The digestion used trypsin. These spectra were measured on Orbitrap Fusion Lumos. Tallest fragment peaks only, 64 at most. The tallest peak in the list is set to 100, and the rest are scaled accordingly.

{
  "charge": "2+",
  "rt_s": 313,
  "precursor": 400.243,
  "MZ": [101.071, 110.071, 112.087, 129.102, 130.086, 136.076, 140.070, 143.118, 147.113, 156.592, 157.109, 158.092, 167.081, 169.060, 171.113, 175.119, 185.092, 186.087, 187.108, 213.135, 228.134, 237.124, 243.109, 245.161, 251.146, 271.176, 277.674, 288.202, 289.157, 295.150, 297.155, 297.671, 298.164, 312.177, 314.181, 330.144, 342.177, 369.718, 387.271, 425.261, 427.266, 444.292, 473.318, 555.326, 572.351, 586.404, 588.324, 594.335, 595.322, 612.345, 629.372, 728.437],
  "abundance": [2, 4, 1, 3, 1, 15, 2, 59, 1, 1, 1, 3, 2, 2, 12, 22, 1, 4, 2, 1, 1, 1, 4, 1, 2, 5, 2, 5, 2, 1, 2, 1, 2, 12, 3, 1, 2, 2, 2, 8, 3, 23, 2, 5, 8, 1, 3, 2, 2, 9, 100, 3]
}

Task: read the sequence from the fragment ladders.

At charge 2+, a precursor m/z of 400.243 gives a neutral mass of 798.471 Da.

y series (read from the C-terminus; start 19.018, water plus a proton):
y1 175.119: +156.101 = R
y2 288.202: +113.083 = L/I
y3 387.271: +99.069 = V
y4 444.292: +57.021 = G
y5 572.351: +128.059 = Q
y6 629.372: +57.021 = G
y7 728.437: +99.065 = V
From the final y ion to the full peptide (MH+): 71.04 = A

We read the b series from the N-terminus, starting from a proton (1.007):
b2 171.113: +170.106 = a gap that may be A + V, or G + L/I (this step gives no order)
b3 228.134: +57.021 = G

The matched peptide is AVGQGVLR, calculated mass 798.471 Da. These steps cannot tell L from I.

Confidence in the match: secure
Identified fragments:
101.071: imm Q
112.087: imm R-NH3
143.118: a2
157.109: y1-H2O
158.092: y1-NH3
171.113: b2
175.119: y1
186.087: int. GQ
228.134: b3
243.109: int. GQG
271.176: y2-NH3
288.202: y2
342.177: int. VGQG
387.271: y3
427.266: y4-NH3
444.292: y4
555.326: y5-NH3
572.351: y5
612.345: y6-NH3
629.372: y6
728.437: y7